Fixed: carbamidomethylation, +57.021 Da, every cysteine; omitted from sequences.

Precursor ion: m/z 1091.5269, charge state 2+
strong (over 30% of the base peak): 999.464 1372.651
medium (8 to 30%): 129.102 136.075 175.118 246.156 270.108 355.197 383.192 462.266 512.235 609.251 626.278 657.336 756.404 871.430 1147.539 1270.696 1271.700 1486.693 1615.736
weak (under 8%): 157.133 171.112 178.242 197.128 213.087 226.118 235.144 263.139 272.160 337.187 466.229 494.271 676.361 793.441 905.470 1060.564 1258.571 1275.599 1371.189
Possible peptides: {"AIPN(deam)GIENPQFEDVYATFR": 0.95}
PTMs: deamidation on N4
Monoisotopic mass: 2181.0378 Da
Error: +0.6 ppm
Intensity explained: 73%
Cleavages seen: 11 of 18
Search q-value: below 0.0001
Residues whose order the peaks leave open: A1-I2, P3-I6, F11-E12, A16-F18
Matched peaks:
136.08,Y immonium
157.13,a2
171.11,internal GI
175.12,y1
213.09,internal PN(deam)
226.12,internal PQ
235.14,internal VY-CO
263.14,internal VY
270.11,internal PN(deam)G
383.19,internal IPN(deam)G
494.27,y4
512.24,internal PN(deam)GIE
626.28,internal PN(deam)GIEN
657.34,y5
756.40,y6
871.43,y7
999.46,y17++
1147.54,y9
1258.57,y10-NH3
1275.60,y10
1372.65,y11
1486.69,y12
1615.74,y13

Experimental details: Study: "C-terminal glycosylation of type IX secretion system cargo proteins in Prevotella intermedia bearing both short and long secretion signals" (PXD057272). The biological source of the sample is Prevotella intermedia ATCC 25611 = DSM 20706. The sample: strain: ATCC 25611; medium: brain-heart infusion and tryptic soy broth with hemin, vitamin K and cysteine; time: 24 h growth. Digestion was done with trypsin. The mass spectrometer used for acquisition was Orbitrap Fusion Lumos.